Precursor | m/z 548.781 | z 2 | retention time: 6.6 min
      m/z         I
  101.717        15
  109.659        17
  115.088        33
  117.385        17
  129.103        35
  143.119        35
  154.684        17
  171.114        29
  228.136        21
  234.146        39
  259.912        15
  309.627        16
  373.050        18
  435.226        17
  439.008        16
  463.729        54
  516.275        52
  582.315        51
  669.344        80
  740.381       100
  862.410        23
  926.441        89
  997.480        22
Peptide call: VAGEASGGVHGR (prob. 0.99)
Mods: none | Theoretical neutral mass: 1095.5421 Da | Bond coverage: 6 of 11 | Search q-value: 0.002 | Termini: one end was not made by the enzyme | Stretches of unproven order: G7-R12
Ions assigned: [(143.12, "a_2"), (171.11, "b_2"), (228.14, "b_3"), (463.73, "y_10^2"), (582.32, "y_6"), (669.34, "y_7"), (740.38, "y_8"), (926.44, "y_10"), (997.48, "y_11")]

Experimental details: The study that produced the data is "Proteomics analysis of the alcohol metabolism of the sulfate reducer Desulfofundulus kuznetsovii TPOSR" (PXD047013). The sample was taken from Desulfofundulus sp. TPOSR. Sample details: strain: TPOSR (DSM 110707); genome: GCF_011393055.1; material: cells; treatment: methanol (20 mM) as electron donor; time: mid-exponential phase. Protease: trypsin. MS/MS on Orbitrap Exploris 480, fragmentation by HCD.